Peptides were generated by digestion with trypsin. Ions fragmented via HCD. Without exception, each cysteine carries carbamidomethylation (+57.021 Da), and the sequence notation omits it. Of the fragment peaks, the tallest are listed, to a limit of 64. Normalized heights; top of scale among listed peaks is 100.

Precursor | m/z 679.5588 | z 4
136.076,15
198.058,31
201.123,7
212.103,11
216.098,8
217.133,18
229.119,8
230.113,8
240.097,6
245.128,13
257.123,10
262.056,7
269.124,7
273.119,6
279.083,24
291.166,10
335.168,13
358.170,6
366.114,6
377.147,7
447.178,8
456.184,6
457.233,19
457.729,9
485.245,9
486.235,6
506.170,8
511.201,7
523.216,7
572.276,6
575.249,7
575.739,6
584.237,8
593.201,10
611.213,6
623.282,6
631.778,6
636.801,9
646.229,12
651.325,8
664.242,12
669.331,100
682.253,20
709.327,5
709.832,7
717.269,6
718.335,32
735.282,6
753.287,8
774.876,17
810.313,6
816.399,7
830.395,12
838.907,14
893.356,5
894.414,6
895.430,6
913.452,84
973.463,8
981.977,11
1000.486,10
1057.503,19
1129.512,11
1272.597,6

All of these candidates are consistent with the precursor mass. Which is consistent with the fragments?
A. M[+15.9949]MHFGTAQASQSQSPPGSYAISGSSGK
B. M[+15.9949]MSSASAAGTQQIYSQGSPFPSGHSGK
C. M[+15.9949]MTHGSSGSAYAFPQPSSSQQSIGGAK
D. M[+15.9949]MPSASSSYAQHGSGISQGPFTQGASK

Pick B, M[+15.9949]MSSASAAGTQQIYSQGSPFPSGHSGK. Count of matched b and y ions: 2 for A, 22 for B, 1 for C and 1 for D.

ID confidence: 0.85
Other candidates: MM[+15.9949]SSASAAGTQQIYSQGSPFPSGHSGK, 0.15
Identified fragments for the leading candidate: 291.166 = y3 +SGK; 485.245 = y5 +GH; 572.276 = y6 +S; 669.331 = y7 +P; 335.168 = y7^2; 816.399 = y8 +F; 913.452 = y9 +P; 457.233 = y9^2; 1000.486 = y10 +S; 1057.503 = y11 +G; 1272.597 = y13 +SQ; 636.801 = y13^2; 718.335 = y14^2 +Y; 774.876 = y15^2 +I; 838.907 = y16^2 +Q; 981.977 = y19^2 +GTQ; 279.083 = b2 +M[+15.9949]M; 366.114 = b3 +S; 611.213 = b6 +SAS; 682.253 = b7 +A; 753.287 = b8 +A; 810.313 = b9 +G; 651.325 = y7-H2O; 895.430 = y9-H2O; 709.327 = y14-H2O^2; 830.395 = y16-NH3^2; 894.414 = y17-NH3^2; 973.463 = y19-NH3^2; 506.170 = b5-H2O; 593.201 = b6-H2O; 664.242 = b7-H2O; 735.282 = b8-H2O; 893.356 = b10-H2O; 212.103 = int TQ-H2O; 216.098 = int SQ; 217.133 = int PF-CO; 230.113 = int TQ; 245.128 = int PF; 257.123 = int QQ; 273.119 = int SQG; 358.170 = int TQQ; 377.147 = int MSSA; 486.235 = int PFPSG; 136.076 = imm. Y; 709.832 = y14-H2O^2 isotope